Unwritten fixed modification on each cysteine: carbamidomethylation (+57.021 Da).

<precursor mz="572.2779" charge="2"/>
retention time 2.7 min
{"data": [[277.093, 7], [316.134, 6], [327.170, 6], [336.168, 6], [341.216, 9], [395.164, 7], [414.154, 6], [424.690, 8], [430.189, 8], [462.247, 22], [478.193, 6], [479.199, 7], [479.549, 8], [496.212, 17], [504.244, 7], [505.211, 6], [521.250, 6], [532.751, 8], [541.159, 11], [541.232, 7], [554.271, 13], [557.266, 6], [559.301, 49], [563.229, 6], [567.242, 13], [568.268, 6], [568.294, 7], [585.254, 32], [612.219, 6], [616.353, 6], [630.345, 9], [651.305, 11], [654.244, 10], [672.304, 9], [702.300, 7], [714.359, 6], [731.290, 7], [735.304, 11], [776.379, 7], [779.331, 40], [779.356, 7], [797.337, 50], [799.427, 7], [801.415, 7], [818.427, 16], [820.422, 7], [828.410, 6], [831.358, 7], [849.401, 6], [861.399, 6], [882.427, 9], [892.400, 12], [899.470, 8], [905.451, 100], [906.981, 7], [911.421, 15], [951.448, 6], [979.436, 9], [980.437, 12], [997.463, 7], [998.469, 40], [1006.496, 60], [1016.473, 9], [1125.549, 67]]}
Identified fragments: 462.247 [y4], 559.301 [y5], 630.345 [y6], 818.427 [y8], 905.451 [y9], 1006.496 [y10], 585.254 [b6], 797.337 [b8], 997.463 [b10], 714.359 [y7-NH3], 395.164 [b4-H2O], 496.212 [b5-H2O], 567.242 [b6-H2O], 779.331 [b8-H2O], 892.400 [b9-H2O], 979.436 [b10-H2O], 557.266 [a6]
Assignment: HTSSTAPDLSK (confidence 0.99)
Modified residues: none
Molecular formula: C47H78N14O19
Precursor mass error: -13.6 ppm
Bond coverage: 8 of 10
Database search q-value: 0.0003
Precursor neutral mass: 1142.541 Da

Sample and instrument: The sample under study is from Mus musculus. Digest: trypsin. The experiment used timsTOF Pro as its mass spectrometer.